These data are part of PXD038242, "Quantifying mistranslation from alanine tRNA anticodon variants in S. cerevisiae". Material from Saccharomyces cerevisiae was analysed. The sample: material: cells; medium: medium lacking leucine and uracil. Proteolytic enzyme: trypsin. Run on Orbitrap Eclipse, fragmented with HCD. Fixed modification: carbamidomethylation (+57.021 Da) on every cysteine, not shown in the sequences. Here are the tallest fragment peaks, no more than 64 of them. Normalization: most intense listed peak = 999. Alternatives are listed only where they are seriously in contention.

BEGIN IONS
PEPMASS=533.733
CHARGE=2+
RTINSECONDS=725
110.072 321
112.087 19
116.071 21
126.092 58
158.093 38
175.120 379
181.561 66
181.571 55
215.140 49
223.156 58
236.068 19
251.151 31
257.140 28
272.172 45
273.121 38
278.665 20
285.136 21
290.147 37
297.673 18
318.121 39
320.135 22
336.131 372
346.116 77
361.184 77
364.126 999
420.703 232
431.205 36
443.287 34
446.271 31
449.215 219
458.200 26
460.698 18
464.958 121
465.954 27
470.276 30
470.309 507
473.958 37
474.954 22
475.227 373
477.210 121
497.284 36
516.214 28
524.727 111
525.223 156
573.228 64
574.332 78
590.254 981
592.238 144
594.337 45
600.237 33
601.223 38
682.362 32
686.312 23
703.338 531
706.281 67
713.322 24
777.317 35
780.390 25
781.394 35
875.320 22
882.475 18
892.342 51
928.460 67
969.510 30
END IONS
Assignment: [-17.0265]-QDHIDNADR
Conf.: high
PTMs: cyclisation to pyroglutamate on the N-terminus; Chemical formula: C42H63N15O18; Calculated mass: 1065.4476 Da; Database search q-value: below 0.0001; From protein: Aspartokinase (HOM3, P10869); Neutral mass: 1065.451 Da
Marked peaks:
175.120	y1
290.147	y2
361.184	y3
475.227	y4
590.254	y5
703.338	y6
420.703	y7++
364.126	b3
477.210	b4
592.238	b5
706.281	b6
777.317	b7
892.342	b8
158.093	y1-NH3
273.121	y2-NH3
458.200	y4-NH3
573.228	y5-NH3
686.312	y6-NH3
346.116	b3-H2O
875.320	b8-NH3
336.131	a3
449.215	a4
524.727	precursor-H2O++
525.223	precursor-NH3++
223.156	internal HI-CO
251.151	internal HI
110.072	imm. H
112.087	imm. R-NH3